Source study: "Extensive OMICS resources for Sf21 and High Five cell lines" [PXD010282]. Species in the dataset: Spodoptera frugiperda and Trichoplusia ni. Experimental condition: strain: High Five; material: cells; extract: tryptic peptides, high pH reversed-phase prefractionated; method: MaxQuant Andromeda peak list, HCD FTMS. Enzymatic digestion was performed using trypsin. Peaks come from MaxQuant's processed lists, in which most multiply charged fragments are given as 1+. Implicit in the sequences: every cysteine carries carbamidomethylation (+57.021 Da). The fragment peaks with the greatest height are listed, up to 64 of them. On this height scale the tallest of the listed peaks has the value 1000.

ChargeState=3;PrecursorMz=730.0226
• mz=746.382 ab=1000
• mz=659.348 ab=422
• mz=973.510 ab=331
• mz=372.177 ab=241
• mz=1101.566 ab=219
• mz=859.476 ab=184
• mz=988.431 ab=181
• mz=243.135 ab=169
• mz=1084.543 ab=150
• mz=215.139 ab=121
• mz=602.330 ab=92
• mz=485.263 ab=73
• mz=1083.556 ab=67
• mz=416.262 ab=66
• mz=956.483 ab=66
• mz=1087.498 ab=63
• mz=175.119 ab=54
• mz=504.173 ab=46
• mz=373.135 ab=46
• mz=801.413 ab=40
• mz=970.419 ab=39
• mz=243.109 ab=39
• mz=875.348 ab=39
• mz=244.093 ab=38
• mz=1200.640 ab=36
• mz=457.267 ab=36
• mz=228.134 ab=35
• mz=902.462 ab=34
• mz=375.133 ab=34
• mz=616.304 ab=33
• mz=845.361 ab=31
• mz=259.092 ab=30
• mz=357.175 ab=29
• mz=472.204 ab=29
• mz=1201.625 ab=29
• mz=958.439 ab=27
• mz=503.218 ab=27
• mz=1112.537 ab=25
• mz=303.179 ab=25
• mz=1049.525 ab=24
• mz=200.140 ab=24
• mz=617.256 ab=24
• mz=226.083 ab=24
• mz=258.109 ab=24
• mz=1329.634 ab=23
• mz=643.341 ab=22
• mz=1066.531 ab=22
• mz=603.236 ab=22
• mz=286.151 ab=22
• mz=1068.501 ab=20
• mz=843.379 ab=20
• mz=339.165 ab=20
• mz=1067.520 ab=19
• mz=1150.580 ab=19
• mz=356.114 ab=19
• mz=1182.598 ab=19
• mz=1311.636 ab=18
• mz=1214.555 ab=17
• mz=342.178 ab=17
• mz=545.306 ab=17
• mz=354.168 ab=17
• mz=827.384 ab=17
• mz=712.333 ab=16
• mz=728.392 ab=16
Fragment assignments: y1 +R (175.119); y2 +Q (303.179); y3 +L (416.262); y4 +E (545.306); y5 +G (602.330); y6 +G (659.348); y7 +S (746.382); y9 +NL (973.510); y10 +Q (1101.566); y11 +V (1200.640); b2 +IE (243.135); b3 +E (372.177); b4 +I (485.263); b5 +M (616.304); b8 +DQE (988.431); b9 +V (1087.498); y2-NH3 (286.151); y9-NH3 (956.483); y10-H2O (1083.556); y10-NH3 (1084.543); b3-H2O (354.168); b8-H2O (970.419); a2 (215.139); a4 (457.267); int VQ-CO (200.140); int VQ (228.134); int QN (243.109); int DQ (244.093); int QE (258.109); int EE (259.092); int VQN (342.178); int DQE (373.135); int MDQ (375.133); int DQEV (472.204); int EEIM (503.218)
Candidate: IEEIMDQEVQNLSGGELQR
ID confidence: 99%
Calculated mass: 2187.0478 Da | Error: -0.8 ppm | Share of listed intensity explained: 82% | Bonds covered: 14 of 18 | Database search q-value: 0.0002 | Order not shown by the fragments: I1-E2, D6-E8, N11-L12